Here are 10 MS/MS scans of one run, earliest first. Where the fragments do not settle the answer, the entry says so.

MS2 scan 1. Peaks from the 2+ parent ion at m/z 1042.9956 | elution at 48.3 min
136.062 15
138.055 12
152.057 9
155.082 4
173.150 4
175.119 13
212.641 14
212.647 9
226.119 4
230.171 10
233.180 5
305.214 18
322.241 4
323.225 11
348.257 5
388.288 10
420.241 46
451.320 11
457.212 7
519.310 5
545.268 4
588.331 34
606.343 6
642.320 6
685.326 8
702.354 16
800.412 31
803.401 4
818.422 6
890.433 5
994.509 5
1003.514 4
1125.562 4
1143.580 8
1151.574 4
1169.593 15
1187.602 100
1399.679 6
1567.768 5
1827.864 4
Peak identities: internal PG = 155.082 | y1 = 175.119 | whole tag = 305.214 | b1 = 420.241 | b2 = 519.310 | b3-H3PO4 = 588.331 | y8-NH3 = 685.326 | y8 = 702.354 | b5-H3PO4 = 800.412 | y9 = 803.401 | y10 = 890.433 | y11 = 1003.514 | y13-H2O = 1169.593 | y13 = 1187.602 | y15 = 1399.679 | y17-H3PO4 = 1567.768
Top hit: (+304.21)-DVS(+79.97)PDPSLSTPGSAGSAR
Chance of being right: 0.98
Formula: C77[13C]7H139N22[15N]2O35P; Precursor error: +0.9 ppm; Matched intensity: 64%; Bond coverage: 9 of 17; From protein: Trans-acting T-cell-specific transcription factor GATA-3 (Gata3, P23772); Protein positions: 159-176; Observed mass: 2083.977 Da

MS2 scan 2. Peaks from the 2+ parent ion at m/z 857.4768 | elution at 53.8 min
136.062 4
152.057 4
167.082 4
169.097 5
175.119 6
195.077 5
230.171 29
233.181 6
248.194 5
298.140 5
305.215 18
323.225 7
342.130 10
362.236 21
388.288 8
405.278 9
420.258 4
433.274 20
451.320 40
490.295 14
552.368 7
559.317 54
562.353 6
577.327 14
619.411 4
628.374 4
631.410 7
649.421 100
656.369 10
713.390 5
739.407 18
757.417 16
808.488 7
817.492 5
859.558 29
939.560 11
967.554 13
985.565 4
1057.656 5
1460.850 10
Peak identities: whole tag = 305.215 | b1 = 362.236 | a2 = 405.278 | b2 = 433.274 | y1 = 451.320 | b3 = 490.295 | y2 = 552.368 | b4-H3PO4 = 559.317 | y3-H2O = 631.410 | y3 = 649.421 | b5-H3PO4 = 656.369 | b6-H3PO4 = 757.417 | parent-H3PO4 2+ = 808.488 | y5 = 859.558 | b8-H3PO4 = 967.554 | y7 = 1057.656
Top hit: (+304.21)-GAGS(+79.97)PTPLPTK(+304.21)
Chance of being right: 0.50
Next best: (+304.21)-GAGSPT(+79.97)PLPTK(+304.21), 0.50
The fragments leave the site open.
From protein: BRD4-interacting chromatin-remodeling complex-associated protein (Bicra, F8VPZ9); Protein positions: 1424-1434; Observed mass: 1712.939 Da

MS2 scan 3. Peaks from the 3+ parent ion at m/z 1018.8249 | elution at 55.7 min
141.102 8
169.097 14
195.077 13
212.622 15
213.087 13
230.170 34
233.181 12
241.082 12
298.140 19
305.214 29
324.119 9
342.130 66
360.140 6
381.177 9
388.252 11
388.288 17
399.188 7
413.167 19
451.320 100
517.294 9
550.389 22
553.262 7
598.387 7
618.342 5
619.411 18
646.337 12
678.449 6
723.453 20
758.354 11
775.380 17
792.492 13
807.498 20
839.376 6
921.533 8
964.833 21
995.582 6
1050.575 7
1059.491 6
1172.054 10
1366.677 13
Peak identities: whole tag = 305.214 | y1 = 451.320 | b2-CH4SO = 517.294 | y2 = 550.389 | b3-CH4SO = 646.337 | y3 = 678.449 | b4-CH4SO = 775.380 | y4 = 792.492 | b4 = 839.376 | y5 = 921.533 | y6 = 1050.575
Top hit: (+304.21)-M(+15.99)EEES(+79.97)QSQGRDLTLEENQVK(+304.21)
Chance of being right: 0.40
Next best: (+304.21)-M(+15.99)EEESQS(+79.97)QGRDLTLEENQVK(+304.21), 0.25; (+304.21)-M(+15.99)EEESQSQGRDLT(+79.97)LEENQVK(+304.21), 0.20
The fragments leave the site open.
From protein: Structural maintenance of chromosomes protein 1A (Smc1a, Q9CU62); Protein positions: 354-373; Observed mass: 3053.453 Da

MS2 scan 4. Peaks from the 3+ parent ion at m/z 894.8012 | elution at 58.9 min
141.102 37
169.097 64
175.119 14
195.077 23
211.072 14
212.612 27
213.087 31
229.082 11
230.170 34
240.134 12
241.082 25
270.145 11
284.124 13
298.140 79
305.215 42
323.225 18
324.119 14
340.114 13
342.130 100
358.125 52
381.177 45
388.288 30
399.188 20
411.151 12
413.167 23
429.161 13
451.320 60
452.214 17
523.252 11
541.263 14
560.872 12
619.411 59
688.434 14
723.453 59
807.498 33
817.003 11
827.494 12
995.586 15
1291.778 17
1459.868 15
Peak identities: internal APA = 240.134 | b2-H2O = 241.082 | internal TAP = 270.145 | internal PAE = 298.140 | whole tag = 305.215 | b3-H2O = 342.130 | internal ETAP = 399.188 | b4-H2O = 413.167 | y1 = 451.320 | internal PAETAA = 541.263 | y5-H3PO4 2+ = 560.872 | y3 = 619.411 | y4-H3PO4 = 688.434 | y8-H3PO4 2+ = 723.453 | y10-H3PO4 2+ = 807.498
Top hit: (+42.01)-SETAPAETAAPAPVEK(+304.21)S(+79.97)PAK(+304.21)
Chance of being right: 0.90
Formula: C102[13C]14H191N24[15N]4O41P; Precursor error: +0.3 ppm; Matched intensity: 50%; Bond coverage: 2 of 19; Observed mass: 2681.382 Da

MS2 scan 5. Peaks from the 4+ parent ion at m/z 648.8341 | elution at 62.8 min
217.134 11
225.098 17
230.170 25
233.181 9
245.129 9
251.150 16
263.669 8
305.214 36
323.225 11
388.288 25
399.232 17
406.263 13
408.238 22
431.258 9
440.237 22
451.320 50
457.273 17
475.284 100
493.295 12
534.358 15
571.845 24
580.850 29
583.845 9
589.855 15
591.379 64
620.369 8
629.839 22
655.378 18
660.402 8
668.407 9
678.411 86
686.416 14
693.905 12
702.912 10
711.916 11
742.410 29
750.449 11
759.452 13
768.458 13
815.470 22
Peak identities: whole tag = 305.214 | b1 = 406.263 | y5-CH4SO 2+ = 408.238 | y5 2+ = 440.237 | y1 = 451.320 | b2-H2O = 475.284 | b2 = 493.295 | y2-CH4SO = 534.358 | y3-CH4SO = 591.379 | b6-H3PO4 2+ = 629.839 | y3 = 655.378 | y4-CH4SO = 678.411 | y4 = 742.410 | y5-CH4SO = 815.470
Top hit: (+304.21)-TSPS(+79.97)K(+304.21)S(+79.97)PFLHSGM(+15.99)K(+304.21)
Chance of being right: 0.40
Next best: (+304.21)-TS(+79.97)PSK(+304.21)S(+79.97)PFLHSGM(+15.99)K(+304.21), 0.35; (+304.21)-TSPSK(+304.21)S(+79.97)PFLHS(+79.97)GM(+15.99)K(+304.21), 0.10; (+304.21)-TS(+79.97)PS(+79.97)K(+304.21)SPFLHSGM(+15.99)K(+304.21), 0.10
The fragments leave the site open.
From protein: AT-rich interactive domain-containing protein 1A (Arid1a, A2BH40); Protein positions: 1600-1613; Observed mass: 2591.307 Da

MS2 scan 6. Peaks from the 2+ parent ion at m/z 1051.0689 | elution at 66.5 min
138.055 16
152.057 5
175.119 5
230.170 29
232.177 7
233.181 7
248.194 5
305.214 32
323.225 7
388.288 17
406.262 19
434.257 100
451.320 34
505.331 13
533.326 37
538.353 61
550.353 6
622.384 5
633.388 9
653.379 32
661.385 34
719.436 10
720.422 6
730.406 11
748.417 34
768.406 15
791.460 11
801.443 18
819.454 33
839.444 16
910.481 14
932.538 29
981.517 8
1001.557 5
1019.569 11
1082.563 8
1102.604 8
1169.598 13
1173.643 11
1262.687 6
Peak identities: whole tag = 305.214 | a1 = 406.262 | b1 = 434.257 | y1 = 451.320 | a2 = 505.331 | b2 = 533.326 | y2 = 538.353 | a3 = 633.388 | y3 = 653.379 | b3 = 661.385 | a4 = 720.422 | b4-H2O = 730.406 | b4 = 748.417 | y4 = 768.406 | a5 = 791.460 | b5-H2O = 801.443 | b5 = 819.454 | y5 = 839.444 | y6 = 910.481 | b6 = 932.538 | y7 = 981.517 | b7-H2O = 1001.557 | b7 = 1019.569 | y8 = 1082.563 | b8-H2O = 1102.604 | y9 = 1169.598 | b9-H2O = 1173.643 | b10 = 1262.687
Top hit: (+304.21)-EVQSALSTAAADDSK(+304.21)
Chance of being right: 0.99
Formula: C76[13C]14H151N19[15N]4O33; Precursor error: +1.7 ppm; Matched intensity: 84%; Bond coverage: 14 of 14; From protein: Chromodomain Y-like protein (Cdyl, Q9WTK2); Protein positions: 369-383; Observed mass: 2100.123 Da

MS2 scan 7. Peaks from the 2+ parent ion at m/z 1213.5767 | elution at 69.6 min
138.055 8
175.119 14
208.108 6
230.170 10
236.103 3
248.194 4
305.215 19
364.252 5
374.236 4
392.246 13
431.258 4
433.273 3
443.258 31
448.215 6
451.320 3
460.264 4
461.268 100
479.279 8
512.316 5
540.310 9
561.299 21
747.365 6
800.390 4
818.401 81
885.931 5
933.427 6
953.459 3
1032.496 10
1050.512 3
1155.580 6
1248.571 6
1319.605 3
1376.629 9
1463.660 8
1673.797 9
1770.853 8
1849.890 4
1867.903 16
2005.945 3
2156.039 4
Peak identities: y1 = 175.119 | whole tag = 305.215 | a1 = 364.252 | b1 = 392.246 | y4 = 448.215 | b2-H3PO4 = 461.268 | y5 = 561.299 | y7 = 747.365 | y8-H2O = 800.390 | y8 = 818.401 | y18 2+ = 885.931 | y9 = 933.427 | y10 = 1032.496 | b7 = 1050.512 | y12 = 1248.571 | y13 = 1319.605 | y14 = 1376.629 | y15 = 1463.660 | y17 = 1673.797 | y18 = 1770.853 | y19-H2O = 1849.890 | y19 = 1867.903
Top hit: (+304.21)-SS(+79.97)PPPLSGASEVDAGELGSER
Chance of being right: 0.98
Formula: C92[13C]7H162N25[15N]2O41P; Precursor error: +2.2 ppm; Matched intensity: 75%; Bond coverage: 15 of 20; From protein: Protein C-mannosyl-transferase DPY19L1 (Dpy19l1, A6X919); Protein positions: 22-42; Observed mass: 2425.139 Da

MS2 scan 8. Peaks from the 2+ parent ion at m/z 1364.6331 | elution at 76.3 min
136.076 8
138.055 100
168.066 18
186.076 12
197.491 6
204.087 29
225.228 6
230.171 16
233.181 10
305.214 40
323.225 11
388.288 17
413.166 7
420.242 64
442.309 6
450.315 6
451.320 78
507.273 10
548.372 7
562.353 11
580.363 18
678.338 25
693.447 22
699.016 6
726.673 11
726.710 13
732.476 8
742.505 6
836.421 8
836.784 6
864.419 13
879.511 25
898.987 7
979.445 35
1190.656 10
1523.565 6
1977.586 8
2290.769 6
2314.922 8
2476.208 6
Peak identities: whole tag = 305.214 | b1 = 420.242 | y1 = 451.320 | b2 = 507.273 | y2-H2O = 562.353 | y2 = 580.363 | b4 = 678.338 | y3 = 693.447 | a5 = 836.421 | b5 = 864.419 | y5 = 879.511 | b6 = 979.445 | y8-H3PO4 = 1190.656
Top hit: (+304.21)-DSGNWDTSGSELS(+79.97)EGELEK(+304.21)
Chance of being right: 0.75
Next best: (+304.21)-DSGNWDT(+79.97)SGSELSEGELEK(+304.21), 0.10; (+304.21)-DSGNWDTSGS(+79.97)ELSEGELEK(+304.21), 0.05; (+304.21)-DSGNWDTS(+79.97)GSELSEGELEK(+304.21), 0.05
The fragments leave the site open.
From protein: Pre-mRNA-processing factor 40 homolog A (Prpf40a, Q9R1C7); Protein positions: 922-940; Observed mass: 2727.252 Da

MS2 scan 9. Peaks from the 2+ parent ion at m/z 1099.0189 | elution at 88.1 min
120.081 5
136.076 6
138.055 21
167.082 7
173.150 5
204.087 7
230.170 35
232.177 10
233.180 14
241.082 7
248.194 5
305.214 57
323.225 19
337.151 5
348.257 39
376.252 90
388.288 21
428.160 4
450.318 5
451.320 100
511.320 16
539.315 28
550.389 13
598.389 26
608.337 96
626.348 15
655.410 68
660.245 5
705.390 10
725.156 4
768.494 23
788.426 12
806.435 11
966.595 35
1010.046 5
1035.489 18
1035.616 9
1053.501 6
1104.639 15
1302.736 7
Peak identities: Imm-F = 120.081 | Imm-Y = 136.076 | whole tag = 305.214 | a1 = 348.257 | b1 = 376.252 | y1 = 451.320 | a2 = 511.320 | b2 = 539.315 | y2 = 598.389 | b3-H2O = 608.337 | b3 = 626.348 | y3 = 655.410 | b4-H2O = 705.390 | y4 = 768.494 | b5-H3PO4 = 806.435 | y6 = 966.595 | y7-H3PO4 = 1035.616
Top hit: (+304.21)-AYSPT(+79.97)C(+57.02)S(+79.97)PTLGFK(+304.21)
Chance of being right: 0.70
Next best: (+304.21)-AYS(+79.97)PTC(+57.02)S(+79.97)PTLGFK(+304.21), 0.20
The fragments leave the site open.
From protein: Transcription factor Gibbin (Ahdc1, Q6PAL7); Protein positions: 1390-1402; Observed mass: 2196.023 Da

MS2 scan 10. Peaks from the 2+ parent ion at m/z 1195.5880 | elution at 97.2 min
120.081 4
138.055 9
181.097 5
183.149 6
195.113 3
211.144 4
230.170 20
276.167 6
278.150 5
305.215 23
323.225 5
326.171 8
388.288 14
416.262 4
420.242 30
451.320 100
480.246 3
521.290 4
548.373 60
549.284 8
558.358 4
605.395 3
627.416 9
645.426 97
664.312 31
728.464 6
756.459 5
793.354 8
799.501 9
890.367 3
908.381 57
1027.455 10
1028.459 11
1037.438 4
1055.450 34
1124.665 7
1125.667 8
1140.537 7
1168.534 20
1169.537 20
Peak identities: Imm-F = 120.081 | internal LP-CO = 183.149 | internal PP = 195.113 | internal LP = 211.144 | whole tag = 305.215 | internal PLD = 326.171 | b1 = 420.242 | y1 = 451.320 | a2 = 521.290 | y2 = 548.373 | b2 = 549.284 | y3-H2O = 627.416 | y3 = 645.426 | b3 = 664.312 | y4-H3PO4 = 728.464 | b4 = 793.354 | y5-H3PO4 = 799.501 | b5-H2O = 890.367 | b5 = 908.381 | a6 = 1027.455 | a6 iso1 = 1028.459 | b6-H2O = 1037.438 | b6 = 1055.450 | y8-H3PO4 = 1124.665 | y8-H3PO4 iso1 = 1125.667 | a7 = 1140.537 | b7 = 1168.534 | b7 iso1 = 1169.537
Top hit: (+304.21)-DEDEDFLPLDAT(+79.97)PPK(+304.21)
Chance of being right: 0.99
Formula: C91[13C]14H163N18[15N]4O38P; Precursor error: +1.1 ppm; Matched intensity: 88%; Bond coverage: 10 of 14; From protein: DNA topoisomerase 2-alpha (Top2a, Q01320); Protein positions: 1339-1353; Observed mass: 2389.161 Da

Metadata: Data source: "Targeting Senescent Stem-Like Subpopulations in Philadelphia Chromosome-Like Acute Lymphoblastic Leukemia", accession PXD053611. The sample was obtained from Mus musculus. Cells were lysed, digested, desalted and labelled with TMT16, then pooled. The pool was separated by high-pH HPLC into 40 fractions concatenated to 20. Phosphopeptides were enriched with TiO2 and analysed on a Q Exactive HF. Sample conditions: run type: fraction series; material: leukemia cells from xenograft; health: CRLF2-rearranged Ph-like B-cell acute lymphoblastic leukemia; treatment: ruxolitinib in vivo; extract: TiO2 phosphopeptide enrichment; mixed channels: ruxolitinib 0, 3, 7, 28, 56 days in two xenograft models; fraction: 13. The protease here was trypsin. Data were collected with HCD fragmentation on Q Exactive HF.